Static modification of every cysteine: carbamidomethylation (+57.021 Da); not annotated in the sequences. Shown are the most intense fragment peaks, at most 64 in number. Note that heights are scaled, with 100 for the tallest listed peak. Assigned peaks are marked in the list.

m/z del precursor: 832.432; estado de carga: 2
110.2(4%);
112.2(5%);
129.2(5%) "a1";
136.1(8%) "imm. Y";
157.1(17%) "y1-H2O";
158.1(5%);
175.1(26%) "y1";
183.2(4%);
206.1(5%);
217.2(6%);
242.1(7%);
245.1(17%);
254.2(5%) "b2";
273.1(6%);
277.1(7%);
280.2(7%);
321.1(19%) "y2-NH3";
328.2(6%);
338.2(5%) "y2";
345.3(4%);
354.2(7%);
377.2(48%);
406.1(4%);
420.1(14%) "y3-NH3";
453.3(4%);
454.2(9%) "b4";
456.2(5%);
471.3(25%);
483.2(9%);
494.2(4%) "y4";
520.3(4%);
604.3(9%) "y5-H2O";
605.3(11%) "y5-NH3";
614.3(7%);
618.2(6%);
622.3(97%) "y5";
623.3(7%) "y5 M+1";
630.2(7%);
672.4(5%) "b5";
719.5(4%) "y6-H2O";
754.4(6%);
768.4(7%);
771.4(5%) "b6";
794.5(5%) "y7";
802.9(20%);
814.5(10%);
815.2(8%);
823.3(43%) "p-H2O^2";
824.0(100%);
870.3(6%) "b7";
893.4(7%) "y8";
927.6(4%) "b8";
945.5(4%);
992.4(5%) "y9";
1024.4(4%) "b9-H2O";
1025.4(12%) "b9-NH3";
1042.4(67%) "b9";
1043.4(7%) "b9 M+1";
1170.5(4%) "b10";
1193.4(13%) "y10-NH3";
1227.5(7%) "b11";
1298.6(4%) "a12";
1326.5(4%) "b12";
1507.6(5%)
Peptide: RPLSW[+31.9898]VVGDQGVYR
ID confidence: highly likely, 90%
Formula: C74H114N22O22 | Calculated mass: 1662.8478 Da | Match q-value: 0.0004 | Measured neutral mass: 1662.849 Da | Stretches of unproven order: R1-P2, L3-S4

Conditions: Sample from Salmonella phage SPN3US. Experimental condition: material: cells; medium: M9CA medium with glucose. Proteins were digested with trypsin. Spectra from Orbitrap Fusion Lumos. Fragment masses are of low resolution, good to about 0.5 m/z.